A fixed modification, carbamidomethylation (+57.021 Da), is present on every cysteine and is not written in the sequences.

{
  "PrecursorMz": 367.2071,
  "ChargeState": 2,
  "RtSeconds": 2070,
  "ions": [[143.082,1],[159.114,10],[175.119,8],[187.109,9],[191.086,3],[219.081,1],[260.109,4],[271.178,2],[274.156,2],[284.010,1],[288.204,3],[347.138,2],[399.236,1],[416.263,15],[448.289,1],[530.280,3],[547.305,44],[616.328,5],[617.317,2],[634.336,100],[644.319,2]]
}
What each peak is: y1 +R 175.119, y2 +L 288.204, y3 +Q 416.263, y4 +M 547.305, y4^2 274.156, y5 +S 634.336, b2 +VS 187.109, y2-NH3 271.178, y3-NH3 399.236, y4-NH3 530.280, y5-H2O 616.328, a2 159.114, internal SM-CO 191.086, internal SM 219.081, internal MQ 260.109, internal SMQ 347.138
Matches:
1. VSMQLR [confident, 99%]
Modifications: none; Precursor mass error: +6.0 ppm; Share of listed intensity explained: 97%; Bond coverage: 5 of 5; Source protein: Transcription factor p65 (RELA, Q04206); Residues: 268-273; Species: Homo sapiens; Neutral mass: 732.400 Da

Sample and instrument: The sample is from Homo sapiens. The protease used was trypsin. Fragmentation mode: HCD.